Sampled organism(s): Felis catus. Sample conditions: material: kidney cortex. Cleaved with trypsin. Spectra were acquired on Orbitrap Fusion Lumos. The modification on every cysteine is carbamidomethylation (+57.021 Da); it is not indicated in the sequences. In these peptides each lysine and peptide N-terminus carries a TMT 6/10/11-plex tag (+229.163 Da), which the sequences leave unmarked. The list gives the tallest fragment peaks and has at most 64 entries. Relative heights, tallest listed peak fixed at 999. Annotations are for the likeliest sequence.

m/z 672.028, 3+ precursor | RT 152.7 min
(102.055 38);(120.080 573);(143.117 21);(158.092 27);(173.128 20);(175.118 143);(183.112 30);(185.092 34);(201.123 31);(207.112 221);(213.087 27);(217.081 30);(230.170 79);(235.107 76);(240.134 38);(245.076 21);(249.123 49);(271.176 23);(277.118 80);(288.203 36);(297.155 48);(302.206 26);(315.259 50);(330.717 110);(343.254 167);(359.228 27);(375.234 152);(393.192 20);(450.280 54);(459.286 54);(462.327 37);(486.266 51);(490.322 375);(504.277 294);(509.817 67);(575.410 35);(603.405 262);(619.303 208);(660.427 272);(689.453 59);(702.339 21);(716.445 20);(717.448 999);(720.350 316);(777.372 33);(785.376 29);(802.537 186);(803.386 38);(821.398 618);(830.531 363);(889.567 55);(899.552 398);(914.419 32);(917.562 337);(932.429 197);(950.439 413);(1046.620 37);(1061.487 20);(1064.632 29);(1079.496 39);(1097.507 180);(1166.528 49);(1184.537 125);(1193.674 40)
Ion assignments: imm. E 102.055, imm. F 120.080, y1-NH3 158.092, internal LS-CO 173.128, y1 175.118, internal LS-H2O 183.112, internal LS 201.123, internal SF-CO 207.112, internal TD 217.081, intact tag 230.170, internal SF 235.107, internal DE 245.076, internal FE-CO 249.123, y2-NH3 271.176, internal FE 277.118, y2 288.203, a1 315.259, b1 343.254, y3 375.234, a2 462.327, y4-H2O 486.266, b2 490.322, y4 504.277, a3 575.410, b3 603.405, y5 619.303, b4 660.427, a5 689.453, y6-H2O 702.339, b5 717.448, y6 720.350, a6 802.537, y7-H2O 803.386, y7 821.398, b6 830.531, a7 889.567, b7-H2O 899.552, b7 917.562, y8-H2O 932.429, y8 950.439, b8-H2O 1046.620, b8 1064.632, y9-H2O 1079.496, y9 1097.507, y10-H2O 1166.528, y10 1184.537, b9 1193.674
Suggested sequence: LFIGGLSFETTDESLR
Confidence: confident, 99%
Other contenders: none
PTMs: only the fixed ones | Chemical formula: C88[13C]4H145N20[15N]O29 | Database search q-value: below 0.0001 | Observed mass: 2013.062 Da